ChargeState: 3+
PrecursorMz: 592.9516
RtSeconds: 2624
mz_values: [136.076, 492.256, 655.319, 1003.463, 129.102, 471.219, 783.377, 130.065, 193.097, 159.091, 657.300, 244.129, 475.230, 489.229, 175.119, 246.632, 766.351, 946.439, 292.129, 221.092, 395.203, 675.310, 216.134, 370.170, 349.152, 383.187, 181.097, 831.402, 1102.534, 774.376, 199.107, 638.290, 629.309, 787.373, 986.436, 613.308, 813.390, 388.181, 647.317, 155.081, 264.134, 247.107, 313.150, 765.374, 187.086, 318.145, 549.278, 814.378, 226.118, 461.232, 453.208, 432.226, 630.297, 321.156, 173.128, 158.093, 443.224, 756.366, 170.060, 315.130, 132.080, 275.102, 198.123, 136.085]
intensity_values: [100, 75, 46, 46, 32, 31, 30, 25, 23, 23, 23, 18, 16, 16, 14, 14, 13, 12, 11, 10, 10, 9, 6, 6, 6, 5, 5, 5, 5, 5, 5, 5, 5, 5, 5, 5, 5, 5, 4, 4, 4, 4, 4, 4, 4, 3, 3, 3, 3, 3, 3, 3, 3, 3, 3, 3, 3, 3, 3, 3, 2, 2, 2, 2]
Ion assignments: a1 (129.102); imm(Y) (136.076); internal PG (155.081); y1-NH3 (158.093); imm(W) (159.091); y1 (175.119); internal GY-CO (193.097); a2 (216.134); internal GY (221.092); b2-H2O (226.118); b2 (244.129); y4²⁺ (246.632); internal YQ-CO (264.134); internal YQ (292.129); b3-H2O (313.150); internal YPG (318.145); y2-NH3 (321.156); internal GYQ (349.152); b4-H2O (370.170); b4 (388.181); y3 (395.203); a5 (461.232); b5-H2O (471.219); y4-NH3 (475.230); b5 (489.229); y4 (492.256); y5-NH3 (638.290); a6 (647.317); y5 (655.319); b6-H2O (657.300); b6 (675.310); b7-H2O (756.366); y6-NH3 (766.351); b7 (774.376); y6 (783.377); b8-H2O (813.390); b8 (831.402); y7 (946.439); y8-NH3 (986.436); y8 (1003.463); y9 (1102.534)
Proposed peptide: [Carbamidomethyl]-VSSGTWVGYQYPGYR (medium)

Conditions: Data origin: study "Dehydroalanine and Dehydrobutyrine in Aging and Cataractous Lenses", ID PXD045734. The biological source of the sample is Homo sapiens. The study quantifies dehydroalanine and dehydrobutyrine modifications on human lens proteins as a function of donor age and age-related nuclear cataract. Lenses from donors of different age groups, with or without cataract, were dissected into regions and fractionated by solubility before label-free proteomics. Recorded for this sample: material: lens fiber cells; extract: urea-insoluble fraction; lens region: inner nucleus. Proteins were cut into peptides with trypsin. Precursors were fragmented using HCD; instrument: Q Exactive.